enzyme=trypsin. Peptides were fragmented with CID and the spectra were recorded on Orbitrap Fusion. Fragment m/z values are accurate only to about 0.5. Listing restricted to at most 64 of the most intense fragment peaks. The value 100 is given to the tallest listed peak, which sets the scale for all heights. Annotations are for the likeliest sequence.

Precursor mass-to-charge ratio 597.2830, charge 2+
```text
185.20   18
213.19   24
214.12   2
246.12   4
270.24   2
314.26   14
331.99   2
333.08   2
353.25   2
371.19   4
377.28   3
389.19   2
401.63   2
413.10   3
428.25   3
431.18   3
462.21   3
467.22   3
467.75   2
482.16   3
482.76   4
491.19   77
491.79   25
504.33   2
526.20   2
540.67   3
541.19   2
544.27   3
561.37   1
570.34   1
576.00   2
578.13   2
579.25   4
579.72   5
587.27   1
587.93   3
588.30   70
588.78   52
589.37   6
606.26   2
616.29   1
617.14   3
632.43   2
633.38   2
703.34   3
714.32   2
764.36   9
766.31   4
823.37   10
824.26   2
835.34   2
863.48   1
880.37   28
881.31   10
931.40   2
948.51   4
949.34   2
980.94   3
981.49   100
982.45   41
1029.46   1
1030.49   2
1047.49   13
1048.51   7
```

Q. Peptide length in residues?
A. Its length is 11 residues.

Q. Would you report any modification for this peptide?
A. Yes: carbamidomethylation on C6.

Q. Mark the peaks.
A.
981.49 → y9
491.19 → y4 or y9(2+)
588.78 → p-H2O(2+)
982.45 → y9 M+1
880.37 → y8
213.19 → b2
185.20 → a2
314.26 → b3
1047.49 → b10
823.37 → y7
881.31 → y8 M+1
1048.51 → b10 M+1
766.31 → y6
371.19 → b4
246.12 → y2
948.51 → b9
703.34 → b7
428.25 → b5
377.28 → y3
824.26 → y7 M+1
1030.49 → b10-NH3
931.40 → b9-NH3
949.34 → b9 M+1
570.34 → b6-H2O

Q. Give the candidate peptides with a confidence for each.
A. LVTGGC(+57.02)DNMVK (confidence 99%)

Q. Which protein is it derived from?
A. Protein SEC13 homolog (AB1Y20_009814, A0AB34K352), residues 204 to 214.

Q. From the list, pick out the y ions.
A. y2, y3, y6, y7, y8 and y9.

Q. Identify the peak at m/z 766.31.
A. m/z 766.31 is y6: the last 6 residues (CDNMVK), charge 1+.